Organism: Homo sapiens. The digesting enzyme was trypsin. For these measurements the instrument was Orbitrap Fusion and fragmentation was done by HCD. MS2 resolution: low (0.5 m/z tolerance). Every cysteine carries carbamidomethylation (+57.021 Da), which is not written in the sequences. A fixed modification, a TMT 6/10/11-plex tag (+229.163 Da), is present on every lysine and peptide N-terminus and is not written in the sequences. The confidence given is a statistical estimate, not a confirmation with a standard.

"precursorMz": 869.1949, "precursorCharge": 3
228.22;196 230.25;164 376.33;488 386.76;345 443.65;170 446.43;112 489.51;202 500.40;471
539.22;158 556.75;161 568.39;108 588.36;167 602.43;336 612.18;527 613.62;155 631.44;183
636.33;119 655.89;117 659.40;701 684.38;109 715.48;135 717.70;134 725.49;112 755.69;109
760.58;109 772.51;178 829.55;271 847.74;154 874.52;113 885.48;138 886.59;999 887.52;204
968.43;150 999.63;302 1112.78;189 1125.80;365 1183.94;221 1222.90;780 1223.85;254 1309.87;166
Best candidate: TDAAALNILALSPPAQNLLLK (confidence 0.99)
Mods: only the fixed ones; Mass error: +0.3 ppm; Explained intensity: 74%; Backbone bonds with an ion: 15 of 20; Residues the ladder does not order: T1-D2, A10-L11, P14-Q16
Ions assigned:
y1	376.33
b6²⁺	386.76
b2	446.43
y2	489.51
b8²⁺	500.40
b4	588.36
y3	602.43
y9²⁺	612.18
a5	631.44
y10²⁺	655.89
b5	659.40
y4	715.48
b6	772.51
y5	829.55
b7	886.59
b7 M+1	887.52
b8	999.63
b9	1112.78
y8	1125.80
y9	1222.90
y9 M+1	1223.85
y10	1309.87